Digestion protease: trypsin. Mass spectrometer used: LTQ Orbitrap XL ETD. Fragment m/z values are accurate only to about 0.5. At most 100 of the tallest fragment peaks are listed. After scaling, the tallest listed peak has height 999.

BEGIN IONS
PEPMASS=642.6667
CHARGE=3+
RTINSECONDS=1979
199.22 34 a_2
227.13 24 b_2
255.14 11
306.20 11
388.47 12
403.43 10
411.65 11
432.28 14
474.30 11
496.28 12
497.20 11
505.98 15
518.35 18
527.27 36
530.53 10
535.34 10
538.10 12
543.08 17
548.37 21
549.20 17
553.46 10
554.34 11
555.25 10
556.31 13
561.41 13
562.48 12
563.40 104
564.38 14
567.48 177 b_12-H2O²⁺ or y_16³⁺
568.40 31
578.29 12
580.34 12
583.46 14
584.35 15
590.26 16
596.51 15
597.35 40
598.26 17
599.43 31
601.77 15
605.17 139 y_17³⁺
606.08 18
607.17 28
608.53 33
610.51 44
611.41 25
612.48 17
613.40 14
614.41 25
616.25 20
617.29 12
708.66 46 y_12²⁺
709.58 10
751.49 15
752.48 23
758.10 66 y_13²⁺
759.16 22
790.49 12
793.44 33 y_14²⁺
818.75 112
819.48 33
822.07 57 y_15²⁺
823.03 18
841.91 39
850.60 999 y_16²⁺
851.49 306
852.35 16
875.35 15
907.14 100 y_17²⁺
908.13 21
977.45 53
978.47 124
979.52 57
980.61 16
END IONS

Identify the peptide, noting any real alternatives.
ILGGAVM[Oxidation]AIHGDKEQSQR
Confidence in the match: 0.99